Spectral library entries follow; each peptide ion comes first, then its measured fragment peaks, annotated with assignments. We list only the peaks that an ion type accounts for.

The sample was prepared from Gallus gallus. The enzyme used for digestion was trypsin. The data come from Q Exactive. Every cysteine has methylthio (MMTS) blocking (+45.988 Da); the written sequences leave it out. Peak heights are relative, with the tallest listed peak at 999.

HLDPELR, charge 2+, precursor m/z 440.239
102.055	134	Imm-E
110.072	999	Imm-H
175.119	467	y_1
249.140	82	y_4-NH3++
288.201	165	y_2
348.167	116	b_3-H2O
514.299	292	y_4
742.411	298	y_6
P(correct): 98%

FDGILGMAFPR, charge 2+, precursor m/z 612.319
104.053	100	Imm-M
120.082	999	Imm-F
175.119	217	y_1
235.108	133	a_2
255.145	209	y_2-NH3
263.107	320	b_2
272.173	149	y_2
320.124	413	b_3
490.278	87	y_4
678.339	531	y_6
791.420	606	y_7
961.522	216	y_9
1076.548	98	y_10
P(correct): 90%